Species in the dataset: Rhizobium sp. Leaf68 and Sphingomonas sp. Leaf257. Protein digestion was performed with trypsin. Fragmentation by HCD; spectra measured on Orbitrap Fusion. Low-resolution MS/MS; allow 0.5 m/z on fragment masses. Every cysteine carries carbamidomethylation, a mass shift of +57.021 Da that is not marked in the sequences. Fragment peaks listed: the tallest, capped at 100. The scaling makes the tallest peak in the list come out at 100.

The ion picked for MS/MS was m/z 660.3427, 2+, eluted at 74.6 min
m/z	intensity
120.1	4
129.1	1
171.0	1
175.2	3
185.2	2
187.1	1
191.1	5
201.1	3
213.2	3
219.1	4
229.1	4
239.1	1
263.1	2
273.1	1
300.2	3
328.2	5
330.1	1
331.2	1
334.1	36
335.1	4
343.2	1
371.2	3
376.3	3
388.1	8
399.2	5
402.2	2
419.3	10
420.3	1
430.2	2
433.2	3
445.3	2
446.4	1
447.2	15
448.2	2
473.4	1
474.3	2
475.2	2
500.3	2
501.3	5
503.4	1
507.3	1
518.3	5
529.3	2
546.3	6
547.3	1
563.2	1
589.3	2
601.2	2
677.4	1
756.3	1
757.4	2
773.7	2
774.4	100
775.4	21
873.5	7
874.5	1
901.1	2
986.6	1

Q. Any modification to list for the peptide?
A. None to report.

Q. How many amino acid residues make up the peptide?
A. Peptide length = 13 residues.

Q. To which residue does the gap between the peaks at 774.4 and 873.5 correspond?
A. The step is 99.1; valine (V) has residue mass 99.1 and matches it.

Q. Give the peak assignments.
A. 175.2: y1 +R, 774.4: y8, 873.5: y9 +V, 219.1: b2 +AF, 334.1: b3 +D, 447.2: b4 +L, 229.1: y2-NH3, 300.2: y3-NH3, 371.2: y4-NH3, 201.1: b2-H2O, 430.2: b4-NH3, 191.1: a2, 419.3: a4, 518.3: a5, 120.1: imm. F, 448.2: b4 isotope, 775.4: y8 isotope, 874.5: y9 isotope

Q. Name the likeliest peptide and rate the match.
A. AFDLVPMTGAAAR (very strong, 99%)

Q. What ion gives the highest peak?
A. You are looking at y8 at m/z 774.4, which corresponds to the last 8 residues (PMTGAAAR), charge 1+.